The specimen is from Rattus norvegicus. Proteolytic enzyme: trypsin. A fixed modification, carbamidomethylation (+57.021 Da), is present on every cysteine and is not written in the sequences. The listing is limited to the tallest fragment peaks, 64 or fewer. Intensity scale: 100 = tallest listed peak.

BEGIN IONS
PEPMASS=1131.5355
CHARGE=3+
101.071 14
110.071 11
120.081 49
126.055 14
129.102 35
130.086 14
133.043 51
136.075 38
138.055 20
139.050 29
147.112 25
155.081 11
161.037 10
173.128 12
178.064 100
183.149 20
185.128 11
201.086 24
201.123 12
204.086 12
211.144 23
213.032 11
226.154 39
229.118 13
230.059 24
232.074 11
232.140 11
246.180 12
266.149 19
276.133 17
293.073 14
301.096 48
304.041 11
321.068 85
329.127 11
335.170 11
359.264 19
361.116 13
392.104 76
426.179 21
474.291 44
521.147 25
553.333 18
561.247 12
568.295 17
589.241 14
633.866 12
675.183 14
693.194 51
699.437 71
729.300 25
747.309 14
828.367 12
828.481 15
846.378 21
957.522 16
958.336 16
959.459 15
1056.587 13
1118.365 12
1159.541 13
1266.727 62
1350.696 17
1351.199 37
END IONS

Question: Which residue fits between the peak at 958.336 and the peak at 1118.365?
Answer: The interval measures 160.029 and matches cysteine (C) with carbamidomethylation, residue mass 160.031.

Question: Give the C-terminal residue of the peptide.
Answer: Lysine, written K.

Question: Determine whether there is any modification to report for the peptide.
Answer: Yes - deamidation on N27.

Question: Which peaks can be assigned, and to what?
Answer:
y1 +K: 147.112
y2 +V: 246.180
y3 +L: 359.264
y4 +N(deam): 474.291
y6 +PK: 699.437
y7 +E: 828.481
y8 +E: 957.522
y9 +V: 1056.587
y11 +PL: 1266.727
y11²⁺: 633.866
y24²⁺: 1350.696
b2 +CC: 321.068
b3 +A: 392.104
b4 +E: 521.147
b6 +GD: 693.194
b9 +PPA: 958.336
b10 +C: 1118.365
y1-H2O: 129.102
y1-NH3: 130.086
b6-H2O: 675.183
a1: 133.043
a2: 293.073
int(TV-CO): 173.128
int(PL-CO): 183.149
int(LA): 185.128
int(AE): 201.086
int(TV): 201.123
int(PL): 211.144
int(PK): 226.154
int(VE): 229.118
int(CA): 232.074
int(PPA): 266.149
int(FQ): 276.133
int(PAC): 329.127
int(CAE): 361.116
int(PPAC): 426.179
int(PKN(deam)LV): 553.333
int(PLVEE): 568.295
int(PPACY): 589.241
immonium Q: 101.071
immonium F: 120.081
immonium Y: 136.075
y24²⁺ M+1: 1351.199

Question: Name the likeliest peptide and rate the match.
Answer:
1. CCAEGDPPACYGTVLAEFQPLVEEPKN(deam)LVK | secure

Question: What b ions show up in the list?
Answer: b2, b3, b4, b6, b9 and b10.

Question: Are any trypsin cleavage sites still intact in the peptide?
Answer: The count is 1, after K26.